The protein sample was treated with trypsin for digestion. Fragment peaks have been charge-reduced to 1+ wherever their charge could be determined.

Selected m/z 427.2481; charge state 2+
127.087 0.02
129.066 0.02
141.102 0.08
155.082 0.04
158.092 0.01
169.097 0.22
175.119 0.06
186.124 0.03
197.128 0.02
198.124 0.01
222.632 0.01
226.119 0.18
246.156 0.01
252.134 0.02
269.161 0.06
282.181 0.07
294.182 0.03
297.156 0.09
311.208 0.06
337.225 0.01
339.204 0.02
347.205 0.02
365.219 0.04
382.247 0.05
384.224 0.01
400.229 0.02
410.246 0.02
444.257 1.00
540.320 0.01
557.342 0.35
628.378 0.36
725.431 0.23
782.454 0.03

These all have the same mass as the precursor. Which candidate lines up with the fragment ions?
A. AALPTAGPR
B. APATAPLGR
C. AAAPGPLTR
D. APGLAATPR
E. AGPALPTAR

E

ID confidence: 99%
Annotated peaks:
127.087	internal-GP-CO
129.066	b2
141.102	internal-PA-CO
155.082	internal-GP
158.092	y1-NH3
169.097	internal-PA
175.119	y1
198.124	a3
222.632	y4++
226.119	b3
246.156	y2
269.161	a4
282.181	internal-PAL
297.156	b4
339.204	internal-GPAL
347.205	y3
444.257	y4
540.320	y5-NH3
557.342	y5
628.378	y6
725.431	y7
782.454	y8